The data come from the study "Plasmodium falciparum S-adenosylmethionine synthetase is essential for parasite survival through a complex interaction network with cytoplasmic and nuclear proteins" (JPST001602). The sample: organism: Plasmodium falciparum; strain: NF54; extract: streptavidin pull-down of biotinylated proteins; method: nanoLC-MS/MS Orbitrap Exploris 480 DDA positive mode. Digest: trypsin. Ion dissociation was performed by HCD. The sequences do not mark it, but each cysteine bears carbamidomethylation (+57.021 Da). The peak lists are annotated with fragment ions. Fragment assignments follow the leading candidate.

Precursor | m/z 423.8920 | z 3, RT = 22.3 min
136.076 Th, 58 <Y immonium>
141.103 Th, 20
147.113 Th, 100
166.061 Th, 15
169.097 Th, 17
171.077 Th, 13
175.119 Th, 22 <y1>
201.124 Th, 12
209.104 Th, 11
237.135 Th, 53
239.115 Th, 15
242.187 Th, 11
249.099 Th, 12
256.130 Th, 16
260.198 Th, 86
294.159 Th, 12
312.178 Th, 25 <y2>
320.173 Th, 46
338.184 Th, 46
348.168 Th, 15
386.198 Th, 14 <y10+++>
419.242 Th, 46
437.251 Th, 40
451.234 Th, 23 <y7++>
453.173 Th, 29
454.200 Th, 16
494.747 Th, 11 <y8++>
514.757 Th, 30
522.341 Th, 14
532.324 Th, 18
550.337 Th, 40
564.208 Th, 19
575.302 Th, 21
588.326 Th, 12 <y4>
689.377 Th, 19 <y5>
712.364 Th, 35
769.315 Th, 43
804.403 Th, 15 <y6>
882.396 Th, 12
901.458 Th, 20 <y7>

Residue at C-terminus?
R, arginine.

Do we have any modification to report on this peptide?
No modifications to list.

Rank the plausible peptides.
1. LPASPDTYIHR (confidence 99%)